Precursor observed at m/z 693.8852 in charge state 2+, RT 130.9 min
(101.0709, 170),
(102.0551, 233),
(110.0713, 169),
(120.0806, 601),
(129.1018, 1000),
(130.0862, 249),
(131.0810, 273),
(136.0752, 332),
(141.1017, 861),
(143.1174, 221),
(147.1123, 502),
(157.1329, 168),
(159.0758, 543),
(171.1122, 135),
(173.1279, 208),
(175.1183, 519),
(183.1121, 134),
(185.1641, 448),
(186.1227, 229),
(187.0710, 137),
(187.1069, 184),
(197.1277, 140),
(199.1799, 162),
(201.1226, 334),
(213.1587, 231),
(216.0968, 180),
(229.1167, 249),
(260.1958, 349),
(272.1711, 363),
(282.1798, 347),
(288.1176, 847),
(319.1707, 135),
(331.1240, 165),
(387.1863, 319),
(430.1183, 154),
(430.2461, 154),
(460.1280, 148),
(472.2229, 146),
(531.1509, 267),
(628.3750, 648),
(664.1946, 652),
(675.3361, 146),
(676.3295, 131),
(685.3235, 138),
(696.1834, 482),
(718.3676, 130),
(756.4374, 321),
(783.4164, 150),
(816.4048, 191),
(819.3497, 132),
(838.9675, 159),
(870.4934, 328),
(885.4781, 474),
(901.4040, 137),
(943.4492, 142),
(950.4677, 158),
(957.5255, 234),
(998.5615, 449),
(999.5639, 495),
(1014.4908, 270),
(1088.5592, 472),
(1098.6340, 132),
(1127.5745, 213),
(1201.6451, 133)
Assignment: K(cam)LMSPEAEAILK
Certainty: highly likely
Modifications: carbamidomethylation on K1
Chemical formula: C61H107N15O19S
Theoretical neutral mass: 1385.7588 Da
Error: -2.2 ppm
Explained intensity: 25%
Bond coverage: 8 of 11
Observed mass: 1385.756 Da
Order not fixed by the main ion series: P5-E8
Peak labels: 102.0551: immonium E, 129.1018: y1-H2O, 130.0862: y1-NH3, 147.1123: y1, 260.1958: y2, 282.1798: b2-NH3, 430.2461: b3, 472.2229: b8(2+), 870.4934: y8, 943.4492: b8, 957.5255: y9, 1014.4908: b9, 1088.5592: y10, 1127.5745: b10, 1201.6451: y11

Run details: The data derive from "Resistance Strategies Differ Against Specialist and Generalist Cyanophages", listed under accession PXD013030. Sample details: organism: Synechococcus; treatment: cyanophage infection. Enzyme: trypsin. Data were collected with HCD fragmentation on Q Exactive.